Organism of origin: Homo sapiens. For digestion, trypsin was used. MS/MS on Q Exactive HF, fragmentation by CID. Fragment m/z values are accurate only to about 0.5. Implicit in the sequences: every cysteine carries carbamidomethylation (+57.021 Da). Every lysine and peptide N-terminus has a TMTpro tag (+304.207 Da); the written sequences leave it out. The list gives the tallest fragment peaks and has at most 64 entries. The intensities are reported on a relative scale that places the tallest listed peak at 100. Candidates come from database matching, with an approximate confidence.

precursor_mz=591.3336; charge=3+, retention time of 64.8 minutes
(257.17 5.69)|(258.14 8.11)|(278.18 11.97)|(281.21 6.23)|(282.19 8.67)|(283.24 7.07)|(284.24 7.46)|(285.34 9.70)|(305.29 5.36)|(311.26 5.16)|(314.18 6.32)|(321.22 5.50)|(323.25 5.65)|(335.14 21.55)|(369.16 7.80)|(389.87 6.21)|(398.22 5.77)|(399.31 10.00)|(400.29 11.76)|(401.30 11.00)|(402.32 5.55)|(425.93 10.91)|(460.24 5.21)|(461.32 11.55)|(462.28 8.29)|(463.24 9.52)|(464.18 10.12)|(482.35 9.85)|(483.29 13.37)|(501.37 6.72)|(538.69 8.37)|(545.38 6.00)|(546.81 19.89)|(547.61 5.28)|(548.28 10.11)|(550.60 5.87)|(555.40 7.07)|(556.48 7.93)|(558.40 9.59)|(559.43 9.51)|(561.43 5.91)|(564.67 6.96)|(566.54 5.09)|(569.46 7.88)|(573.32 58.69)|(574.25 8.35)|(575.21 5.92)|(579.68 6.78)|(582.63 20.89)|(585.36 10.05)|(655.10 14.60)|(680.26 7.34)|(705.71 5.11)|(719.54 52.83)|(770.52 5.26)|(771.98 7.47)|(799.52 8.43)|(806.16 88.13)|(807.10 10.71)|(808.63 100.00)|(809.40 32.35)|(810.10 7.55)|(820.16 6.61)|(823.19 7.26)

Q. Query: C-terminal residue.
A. Arginine, R.

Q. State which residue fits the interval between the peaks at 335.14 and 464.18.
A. Difference 129.04, in line with glutamate (E) (residue mass 129.04).

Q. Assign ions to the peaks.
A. 335.14: y2 | 425.93: b2(2+) | 464.18: y3 | 482.35: b3(2+) | 546.81: b4(2+) | 585.36: prec-18(3+) | 655.10: b6(2+) | 680.26: y5 | 719.54: b7(2+) | 799.52: b8(2+)

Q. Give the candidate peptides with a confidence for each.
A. KLLESEECR
Est. probability: 99%

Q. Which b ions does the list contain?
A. b2, b3, b4, b6, b7 and b8.